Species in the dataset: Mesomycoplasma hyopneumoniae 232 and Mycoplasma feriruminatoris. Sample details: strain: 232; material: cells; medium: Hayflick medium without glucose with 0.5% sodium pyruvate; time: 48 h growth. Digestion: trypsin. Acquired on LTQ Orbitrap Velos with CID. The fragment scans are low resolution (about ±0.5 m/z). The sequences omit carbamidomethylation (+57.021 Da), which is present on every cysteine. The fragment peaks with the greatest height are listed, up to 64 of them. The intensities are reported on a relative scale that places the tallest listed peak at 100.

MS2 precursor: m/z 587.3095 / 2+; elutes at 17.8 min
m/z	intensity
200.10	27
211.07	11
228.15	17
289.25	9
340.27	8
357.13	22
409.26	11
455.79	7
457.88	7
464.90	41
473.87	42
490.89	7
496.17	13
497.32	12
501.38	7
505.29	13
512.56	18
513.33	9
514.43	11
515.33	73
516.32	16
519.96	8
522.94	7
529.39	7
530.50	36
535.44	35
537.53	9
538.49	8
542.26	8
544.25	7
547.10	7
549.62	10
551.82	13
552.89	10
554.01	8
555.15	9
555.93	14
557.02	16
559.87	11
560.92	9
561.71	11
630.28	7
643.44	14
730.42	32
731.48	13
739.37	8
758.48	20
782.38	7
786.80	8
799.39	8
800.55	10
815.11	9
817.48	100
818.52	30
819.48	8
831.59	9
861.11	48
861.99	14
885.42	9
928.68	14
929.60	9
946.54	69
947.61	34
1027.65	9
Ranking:
  NLESSKPEAAK (high)
Theoretical neutral mass: 1172.6037 Da
Explained intensity: 53%
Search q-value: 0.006
Source protein: Uncharacterized protein (mhp385, Q600R9)
Position in protein: 900-910
Protein's organism: Mesomycoplasma hyopneumoniae
Precursor neutral mass: 1172.604 Da
Residues the ladder does not order: P7-E8
What each peak is: 200.10 [a2 or y2-H2O], 211.07 [b2-NH3], 228.15 [b2], 289.25 [y3], 340.27 [b3-NH3], 357.13 [b3], 409.26 [y8++], 473.87 [y9++], 515.33 [y5], 516.32 [y5 iso1], 530.50 [y10++], 643.44 [y6], 730.42 [y7], 731.48 [y7 iso1], 739.37 [b7-NH3], 817.48 [y8], 818.52 [y8 iso1], 885.42 [b8], 946.54 [y9], 947.61 [y9 iso1], 1027.65 [b10]